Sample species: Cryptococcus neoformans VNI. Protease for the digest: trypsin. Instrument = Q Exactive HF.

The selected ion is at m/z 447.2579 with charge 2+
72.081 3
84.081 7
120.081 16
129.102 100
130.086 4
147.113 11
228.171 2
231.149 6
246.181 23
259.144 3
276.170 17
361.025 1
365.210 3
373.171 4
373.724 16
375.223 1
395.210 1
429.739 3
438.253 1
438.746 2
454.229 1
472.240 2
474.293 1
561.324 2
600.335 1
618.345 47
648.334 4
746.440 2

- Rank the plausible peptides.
  FKGSVEVK
Reliability: 0.99

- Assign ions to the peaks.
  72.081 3 immonium V
84.081 7 immonium K-17
120.081 16 immonium F
129.102 100 y1-18
130.086 4 y1-17
147.113 11 y1
228.171 2 y2-18
231.149 6 ?
246.181 23 y2
259.144 3 b2-17
276.170 17 b2
361.025 1 ?
365.210 3 y7-17^2
373.171 4 int. GSVE
373.724 16 y7^2
375.223 1 y3
395.210 1 ?
429.739 3 ?
438.253 1 p-18^2
438.746 2 p-17^2
454.229 1 ?
472.240 2 ?
474.293 1 y4
561.324 2 y5
600.335 1 y6-18
618.345 47 y6
648.334 4 b6
746.440 2 y7

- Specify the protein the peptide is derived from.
  Glyceraldehyde-3-phosphate dehydrogenase (CNAG_06699, J9VRH1), residues 55 to 62.